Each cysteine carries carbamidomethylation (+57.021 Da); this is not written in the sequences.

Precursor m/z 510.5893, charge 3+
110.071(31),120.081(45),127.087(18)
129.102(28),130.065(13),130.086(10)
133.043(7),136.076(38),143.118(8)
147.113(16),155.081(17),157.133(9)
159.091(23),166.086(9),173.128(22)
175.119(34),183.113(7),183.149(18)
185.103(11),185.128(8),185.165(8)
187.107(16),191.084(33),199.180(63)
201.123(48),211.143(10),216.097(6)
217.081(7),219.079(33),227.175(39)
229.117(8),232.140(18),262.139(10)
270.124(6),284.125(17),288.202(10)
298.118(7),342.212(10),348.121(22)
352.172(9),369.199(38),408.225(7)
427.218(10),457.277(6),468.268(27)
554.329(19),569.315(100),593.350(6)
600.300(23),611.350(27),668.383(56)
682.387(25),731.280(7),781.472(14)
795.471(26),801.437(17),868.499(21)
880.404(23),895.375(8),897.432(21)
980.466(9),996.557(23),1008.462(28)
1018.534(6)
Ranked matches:
#1 MSEWGASLVTVHGR (likely)
#2 M(ox)AEWGASLVTVHGR (long shot)
Fragment ions (best match):
- y1, 175.119
- y2, 232.140
- y3, 369.199
- y3²⁺, 185.103
- y4, 468.268
- y5, 569.315
- y6, 668.383
- y7, 781.472
- y8, 868.499
- y10, 996.557
- b2, 219.079
- b3, 348.121
- y3-NH3, 352.172
- b7-H2O, 731.280
- a2, 191.084
- int GAS, 216.097
- immonium H, 110.071
- immonium W, 159.091

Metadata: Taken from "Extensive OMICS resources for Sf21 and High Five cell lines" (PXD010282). The study's record names Spodoptera frugiperda and Trichoplusia ni. Conditions of this sample: strain: Sf21; material: cells; extract: tryptic peptides, high pH reversed-phase prefractionated; method: MaxQuant Andromeda peak list, HCD FTMS. The digest was prepared with trypsin. The peak lists were processed by MaxQuant, which moves fragments of known charge to their 1+ m/z.